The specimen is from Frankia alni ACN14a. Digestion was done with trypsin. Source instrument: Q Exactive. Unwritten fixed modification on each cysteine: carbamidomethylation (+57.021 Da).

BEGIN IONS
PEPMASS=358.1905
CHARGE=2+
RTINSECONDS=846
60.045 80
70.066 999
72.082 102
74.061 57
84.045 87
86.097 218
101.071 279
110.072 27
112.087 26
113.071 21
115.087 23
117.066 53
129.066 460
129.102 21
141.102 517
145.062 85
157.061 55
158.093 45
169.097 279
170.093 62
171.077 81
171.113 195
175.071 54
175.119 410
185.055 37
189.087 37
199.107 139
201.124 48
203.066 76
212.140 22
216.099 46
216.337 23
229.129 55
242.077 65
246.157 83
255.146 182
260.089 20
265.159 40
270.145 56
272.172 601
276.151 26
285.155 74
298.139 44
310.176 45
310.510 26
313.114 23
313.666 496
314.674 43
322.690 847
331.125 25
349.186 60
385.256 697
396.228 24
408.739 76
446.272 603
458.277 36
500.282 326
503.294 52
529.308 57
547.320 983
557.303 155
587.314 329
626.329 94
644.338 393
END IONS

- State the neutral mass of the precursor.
  714.366 Da, found by subtracting 1.00728 from the m/z and multiplying the difference by 2.

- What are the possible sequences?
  {"AGSDLPR": 0.99}

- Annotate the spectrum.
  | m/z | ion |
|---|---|
| 60.045 | imm. S |
| 70.066 | imm. P |
| 86.097 | imm. L/I |
| 101.071 | a2 |
| 112.087 | imm. R-NH3 |
| 117.066 | internal GS-CO |
| 129.066 | b2 |
| 145.062 | internal GS |
| 158.093 | y1-NH3 |
| 175.071 | internal SD-CO |
| 175.119 | y1 |
| 185.055 | internal SD-H2O |
| 203.066 | internal SD |
| 216.099 | b3 |
| 242.077 | internal GSD-H2O |
| 255.146 | y2-NH3 |
| 260.089 | internal GSD |
| 272.172 | y2 |
| 285.155 | y5-H2O^2 |
| 313.114 | b4-H2O |
| 313.666 | y6-H2O^2 |
| 331.125 | b4 |
| 349.186 | prec-H2O^2 |
| 385.256 | y3 |
| 500.282 | y4 |
| 587.314 | y5 |
| 626.329 | y6-H2O |
| 644.338 | y6 |